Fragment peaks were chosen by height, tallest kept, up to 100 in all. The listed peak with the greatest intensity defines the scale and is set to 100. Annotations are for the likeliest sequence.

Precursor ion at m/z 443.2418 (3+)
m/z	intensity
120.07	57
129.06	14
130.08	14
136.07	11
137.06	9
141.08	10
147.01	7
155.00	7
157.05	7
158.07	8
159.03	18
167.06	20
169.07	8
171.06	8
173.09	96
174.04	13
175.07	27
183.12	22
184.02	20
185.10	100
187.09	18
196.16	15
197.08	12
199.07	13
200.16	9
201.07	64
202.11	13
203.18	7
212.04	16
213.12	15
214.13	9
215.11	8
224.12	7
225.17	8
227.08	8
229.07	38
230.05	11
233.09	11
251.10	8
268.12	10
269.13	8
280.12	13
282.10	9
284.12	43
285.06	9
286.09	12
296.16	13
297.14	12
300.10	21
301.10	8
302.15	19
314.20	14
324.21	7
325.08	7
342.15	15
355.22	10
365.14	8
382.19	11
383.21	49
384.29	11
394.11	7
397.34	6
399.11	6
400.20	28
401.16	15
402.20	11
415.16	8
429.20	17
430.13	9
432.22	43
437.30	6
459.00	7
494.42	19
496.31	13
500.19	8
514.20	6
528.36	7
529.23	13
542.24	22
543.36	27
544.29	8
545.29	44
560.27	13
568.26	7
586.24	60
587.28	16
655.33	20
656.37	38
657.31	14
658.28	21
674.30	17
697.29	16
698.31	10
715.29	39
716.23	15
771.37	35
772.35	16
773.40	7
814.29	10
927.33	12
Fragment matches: 185.10 -> y1 | 286.09 -> y2 | 400.20 -> y3 | 529.23 -> y4 | 586.24 -> y5 | 715.29 -> y6 | 814.29 -> y7 | 201.07 -> b2 | 302.15 -> b3 | 514.20 -> b5 | 167.06 -> y1-H2O | 268.12 -> y2-H2O | 382.19 -> y3-H2O | 568.26 -> y5-H2O | 183.12 -> b2-H2O | 284.12 -> b3-H2O | 496.31 -> b5-H2O | 173.09 -> a2 | 383.21 -> b4-H2O or y3-NH3 | 437.30 -> prec-H2O(3+) | 587.28 -> y5+i | 716.23 -> y6+i
Candidates:
#1 SITVLVEGENTR[+10.0083]: confident, 99%
Molecular formula: C49[13C]6H96N12[15N]4O21
Precursor error: +1.3 ppm
Explained intensity: 37%
Cleavages seen: 9 of 11

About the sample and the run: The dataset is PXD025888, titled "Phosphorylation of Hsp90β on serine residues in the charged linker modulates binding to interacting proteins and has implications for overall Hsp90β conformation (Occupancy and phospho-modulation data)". Source species: Homo sapiens. Which instrument? Orbitrap Fusion. Fragments were measured at unit resolution, so match them within 0.5 m/z.